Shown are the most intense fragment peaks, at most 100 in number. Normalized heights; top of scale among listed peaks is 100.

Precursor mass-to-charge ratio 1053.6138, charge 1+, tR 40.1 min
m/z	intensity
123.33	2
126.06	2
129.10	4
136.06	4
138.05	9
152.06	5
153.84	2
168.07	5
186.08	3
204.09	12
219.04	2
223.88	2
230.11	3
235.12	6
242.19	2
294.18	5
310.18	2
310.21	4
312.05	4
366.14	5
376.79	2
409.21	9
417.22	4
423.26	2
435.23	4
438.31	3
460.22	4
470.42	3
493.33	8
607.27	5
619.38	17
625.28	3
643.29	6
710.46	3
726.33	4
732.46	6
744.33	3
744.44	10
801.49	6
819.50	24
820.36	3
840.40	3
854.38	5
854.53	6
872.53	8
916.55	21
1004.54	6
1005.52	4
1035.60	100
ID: HPSIVKPYL (99%)
PTMs: none; Chemical formula: C51H80N12O12; Precursor error: +4.4 ppm; Cleavages seen: 4 of 8; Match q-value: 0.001; Protein: Catenin delta-2 (CTNND2, Q9UQB3); Residues: 843-851; Taxon: Homo sapiens; Observed mass: 1052.607 Da; Order taken from the database: V5-L9
Labelled peaks:
b2	235.12
b4-H2O	417.22
b4	435.23
internal-IVKP	438.31
y5	619.38
y6	732.46
y7-H2O	801.49
y7	819.50
y8	916.55
precursor-H2O	1035.60

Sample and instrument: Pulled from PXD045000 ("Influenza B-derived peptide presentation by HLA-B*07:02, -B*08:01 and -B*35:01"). Derived from Homo sapiens. Recorded for this sample: strain: C1R.B*35:01; material: B-lymphoblastoid cells; genotype: transfected with HLA-B*35:01; treatment: uninfected; extract: HLA class I peptides immunopurified with W6/32 antibody; fraction: pool 9. No digest: the peptides were measured without adding a protease. Instrument for these spectra: Q Exactive.